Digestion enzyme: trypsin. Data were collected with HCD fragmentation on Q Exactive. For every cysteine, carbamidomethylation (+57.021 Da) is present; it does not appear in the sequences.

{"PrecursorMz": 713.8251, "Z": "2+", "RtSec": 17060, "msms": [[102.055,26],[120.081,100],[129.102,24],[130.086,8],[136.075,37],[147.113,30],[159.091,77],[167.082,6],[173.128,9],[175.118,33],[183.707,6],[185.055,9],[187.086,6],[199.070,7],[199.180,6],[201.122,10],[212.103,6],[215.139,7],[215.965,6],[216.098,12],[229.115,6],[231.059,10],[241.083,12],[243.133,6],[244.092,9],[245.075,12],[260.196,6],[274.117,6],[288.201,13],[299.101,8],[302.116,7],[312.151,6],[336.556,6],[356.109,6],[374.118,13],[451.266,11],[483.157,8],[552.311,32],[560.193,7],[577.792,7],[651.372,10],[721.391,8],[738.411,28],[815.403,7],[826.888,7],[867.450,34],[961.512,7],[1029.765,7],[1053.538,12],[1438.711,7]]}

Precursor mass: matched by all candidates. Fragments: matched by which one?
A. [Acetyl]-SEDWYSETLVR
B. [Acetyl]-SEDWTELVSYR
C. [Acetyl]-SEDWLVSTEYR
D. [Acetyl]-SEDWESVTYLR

D. b and y ions matched: 5 for A, 5 for B, 5 for C and 10 for D.

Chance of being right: 0.99
Fragment matches:
y1 175.118
y2 288.201
y3 451.266
y4 552.311
y5 651.372
y6 738.411
y7 867.450
y8 1053.538
b3 374.118
b4 560.193
y6-17 721.391
b2-18 241.083
b3-18 356.109
a1 102.055
internal VT-28 173.128
internal VT 201.122
internal ED 245.075
Imm-Y 136.075
Imm-W 159.091